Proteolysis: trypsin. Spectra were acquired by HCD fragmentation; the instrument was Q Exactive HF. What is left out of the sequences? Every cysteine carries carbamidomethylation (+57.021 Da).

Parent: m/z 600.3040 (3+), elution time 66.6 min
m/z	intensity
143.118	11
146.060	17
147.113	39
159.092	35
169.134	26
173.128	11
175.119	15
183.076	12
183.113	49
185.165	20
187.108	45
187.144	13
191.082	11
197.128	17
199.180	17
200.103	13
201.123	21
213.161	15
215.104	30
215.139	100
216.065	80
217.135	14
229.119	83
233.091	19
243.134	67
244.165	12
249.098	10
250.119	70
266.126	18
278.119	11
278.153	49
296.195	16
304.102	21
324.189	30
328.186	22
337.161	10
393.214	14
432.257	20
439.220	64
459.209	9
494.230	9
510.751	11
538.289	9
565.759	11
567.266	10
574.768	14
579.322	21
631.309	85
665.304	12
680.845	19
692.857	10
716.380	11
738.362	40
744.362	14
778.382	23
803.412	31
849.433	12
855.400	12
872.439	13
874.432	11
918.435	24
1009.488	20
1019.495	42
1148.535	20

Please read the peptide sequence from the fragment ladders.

Given a precursor m/z of 600.3040 and a charge of 3+, the neutral mass equals 1797.890 Da.

From the C-terminus, the y series, with water plus one proton (19.018) as its origin:
y1 147.113: +128.095 = K
y3 432.257: +285.144 = tentatively E + R, or V + W, order unknown
y4 579.322: +147.065 = F
y5 716.380: +137.058 = H
y6 803.412: +87.032 = S
y7 918.435: +115.023 = D
y8 1019.495: +101.060 = T
y9 1148.535: +129.040 = E
Delta (MH+ - last y): 650.36 = a gap, left open

In the b series, reading runs from the N-terminus and begins at a proton (1.007):
b(n) 324.189: +323.182 = a gap, left open
b(n) 439.220: +115.031 = D
b(n) 538.289: +99.069 = V

From b 538.289, y 1148.535 and the neutral mass: 113.08 = L/I

The steps fix (323.182 Da)DVLETDSHF(285.144 Da)K, where a mass stands for residues that they leave open. Mass does not tell L from I, so L stands for either.

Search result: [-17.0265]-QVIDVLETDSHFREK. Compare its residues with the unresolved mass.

Gap 323.182 -> [-17.0265]-QVI (323.185)
Gap 285.144 -> RE (285.144)
Whole peptide: calculated 1797.890 Da, measured 1797.890.

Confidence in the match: 0.99
Peak assignments:
147.113	y1
183.113	a2
296.195	a3
324.189	b3
328.186	internal VID
432.257	y3
439.220	b4
459.209	internal LETD
538.289	b5
565.759	y9-H2O^2
574.768	y9^2
579.322	y4
631.309	y10^2
680.845	y11^2
716.380	y5
738.362	y12^2
803.412	y6
918.435	y7
1019.495	y8
1148.535	y9